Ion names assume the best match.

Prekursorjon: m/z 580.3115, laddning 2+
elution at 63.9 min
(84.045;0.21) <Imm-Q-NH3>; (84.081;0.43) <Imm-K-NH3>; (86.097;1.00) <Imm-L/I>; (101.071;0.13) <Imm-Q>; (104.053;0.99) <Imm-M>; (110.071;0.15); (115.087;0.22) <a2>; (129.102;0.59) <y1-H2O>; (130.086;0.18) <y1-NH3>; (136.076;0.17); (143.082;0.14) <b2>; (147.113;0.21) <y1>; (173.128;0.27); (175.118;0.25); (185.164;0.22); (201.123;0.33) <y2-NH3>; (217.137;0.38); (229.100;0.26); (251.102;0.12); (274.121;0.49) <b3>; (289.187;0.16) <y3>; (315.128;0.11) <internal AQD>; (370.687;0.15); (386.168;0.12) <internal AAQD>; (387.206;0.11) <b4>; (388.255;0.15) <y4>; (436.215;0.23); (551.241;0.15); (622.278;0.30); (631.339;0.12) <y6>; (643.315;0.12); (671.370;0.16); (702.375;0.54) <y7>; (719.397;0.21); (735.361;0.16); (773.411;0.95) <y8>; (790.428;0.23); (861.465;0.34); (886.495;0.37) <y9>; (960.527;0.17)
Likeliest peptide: AAMLAAQDVAAK
Assignment confidence: 0.99
PTMs: none
Calculated monoisotopic mass: 1158.6067 Da
Precursor error: +1.5 ppm
Explained intensity: 65%
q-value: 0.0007
Observed mass: 1158.608 Da
Termini: one end was not made by the enzyme

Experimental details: The sample was taken from Saccharomyces cerevisiae. Experimental condition: material: whole cell lysate, affinity pulldown eluate; medium: YPD; time: mid-exponential phase. Proteins were cut into peptides with trypsin. Recorded on Q Exactive.